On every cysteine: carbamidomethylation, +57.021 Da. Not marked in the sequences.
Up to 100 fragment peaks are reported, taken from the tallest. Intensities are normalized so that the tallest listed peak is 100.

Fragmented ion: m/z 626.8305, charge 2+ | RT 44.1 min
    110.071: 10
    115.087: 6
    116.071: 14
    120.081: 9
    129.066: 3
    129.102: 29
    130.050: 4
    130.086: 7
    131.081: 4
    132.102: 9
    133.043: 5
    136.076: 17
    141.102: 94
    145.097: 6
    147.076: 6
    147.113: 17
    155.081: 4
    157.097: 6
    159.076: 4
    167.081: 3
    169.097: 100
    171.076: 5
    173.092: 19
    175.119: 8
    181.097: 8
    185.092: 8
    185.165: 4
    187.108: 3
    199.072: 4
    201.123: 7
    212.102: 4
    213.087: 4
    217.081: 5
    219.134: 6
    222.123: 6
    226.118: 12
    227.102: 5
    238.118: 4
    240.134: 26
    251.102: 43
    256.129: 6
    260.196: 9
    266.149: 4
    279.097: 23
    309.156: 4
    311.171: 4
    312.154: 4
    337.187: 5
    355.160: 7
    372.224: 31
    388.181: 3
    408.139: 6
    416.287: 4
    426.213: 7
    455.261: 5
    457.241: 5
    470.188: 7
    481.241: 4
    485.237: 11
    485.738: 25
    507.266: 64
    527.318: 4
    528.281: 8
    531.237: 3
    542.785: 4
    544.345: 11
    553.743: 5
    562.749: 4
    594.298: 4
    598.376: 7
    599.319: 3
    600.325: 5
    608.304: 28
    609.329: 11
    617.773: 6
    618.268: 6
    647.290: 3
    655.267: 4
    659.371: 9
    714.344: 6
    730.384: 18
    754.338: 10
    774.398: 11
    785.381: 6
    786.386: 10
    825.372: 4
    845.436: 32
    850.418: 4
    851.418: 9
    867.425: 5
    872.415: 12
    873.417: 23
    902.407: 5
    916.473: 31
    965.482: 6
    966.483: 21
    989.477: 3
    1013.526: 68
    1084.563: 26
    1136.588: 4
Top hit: APAPAADDQGVLK (confidence 0.99)
Mods: none
Error: +0.4 ppm
Matched intensity: 48%
Bonds covered: 10 of 12
From protein: Metadherin (MTDH, A0A3Q1MQI0)
Protein positions: 96-108
Species: Bos taurus
Observed mass: 1251.646 Da
Order taken from the database: A1-P2, G10-V11
Assignments:
129.10 y1-H2O
130.09 y1-NH3
141.10 a2
147.11 y1
157.10 internal GV
169.10 b2
222.12 b3-H2O
240.13 b3
260.20 y2
266.15 internal PAP
311.17 internal APAA
337.19 b4
355.16 internal PAAD
416.29 y4
470.19 internal PAADD
507.27 y10^2
527.32 y5-NH3
542.79 y11^2
544.35 y5
659.37 y6
774.40 y7
845.44 y8
916.47 y9
1013.53 y10
1084.56 y11

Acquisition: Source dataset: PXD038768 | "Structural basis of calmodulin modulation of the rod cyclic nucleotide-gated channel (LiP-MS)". Taxonomy: Bos taurus. The sample: material: rod outer segment membranes. Digestion enzyme: trypsin. The instrument was Orbitrap Exploris 480, and the fragmentation method was HCD.